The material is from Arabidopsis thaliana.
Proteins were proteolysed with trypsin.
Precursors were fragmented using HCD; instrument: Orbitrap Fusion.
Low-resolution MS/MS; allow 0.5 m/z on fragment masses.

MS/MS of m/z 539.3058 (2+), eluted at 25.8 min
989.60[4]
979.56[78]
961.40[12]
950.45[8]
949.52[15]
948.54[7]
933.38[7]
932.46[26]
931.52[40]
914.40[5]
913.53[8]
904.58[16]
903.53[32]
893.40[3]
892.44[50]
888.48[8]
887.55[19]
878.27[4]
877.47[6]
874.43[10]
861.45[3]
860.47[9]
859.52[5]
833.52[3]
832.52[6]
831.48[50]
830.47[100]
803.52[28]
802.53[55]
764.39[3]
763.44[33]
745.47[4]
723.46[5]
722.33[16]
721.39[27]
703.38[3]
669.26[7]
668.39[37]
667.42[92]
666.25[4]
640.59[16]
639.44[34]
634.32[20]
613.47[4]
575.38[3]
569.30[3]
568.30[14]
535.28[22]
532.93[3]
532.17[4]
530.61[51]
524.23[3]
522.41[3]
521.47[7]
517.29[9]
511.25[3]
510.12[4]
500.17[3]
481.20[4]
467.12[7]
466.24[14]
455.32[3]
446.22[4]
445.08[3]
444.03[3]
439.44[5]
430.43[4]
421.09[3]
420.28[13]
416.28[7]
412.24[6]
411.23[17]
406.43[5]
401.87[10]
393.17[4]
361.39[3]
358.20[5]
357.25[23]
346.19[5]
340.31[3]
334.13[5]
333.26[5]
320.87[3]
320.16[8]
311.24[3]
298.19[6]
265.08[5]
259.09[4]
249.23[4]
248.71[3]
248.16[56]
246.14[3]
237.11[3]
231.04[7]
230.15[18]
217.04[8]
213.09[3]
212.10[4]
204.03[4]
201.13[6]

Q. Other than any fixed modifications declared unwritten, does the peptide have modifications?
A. Modifications to report: none.

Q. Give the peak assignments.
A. {"248.16": "y2", "411.23": "y3", "721.39": "y7", "877.47": "y8", "201.13": "b2", "357.25": "b3", "568.30": "b6", "667.42": "b7", "830.47": "b8", "931.52": "b9", "466.24": "b9++", "230.15": "y2-H2O", "703.38": "y7-H2O", "859.52": "y8-H2O", "860.47": "y8-NH3", "340.31": "b3-NH3", "913.53": "b9-H2O", "530.61": "parent-H2O++", "358.20": "b3 isotope", "412.24": "y3 isotope", "569.30": "b6 isotope", "668.39": "b7 isotope", "722.33": "y7 isotope", "831.48": "b8 isotope", "861.45": "y8-NH3 isotope", "878.27": "y8 isotope", "932.46": "b9 isotope"}

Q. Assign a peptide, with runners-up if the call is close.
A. SIRPGGVYTK
Chance of being right: 99%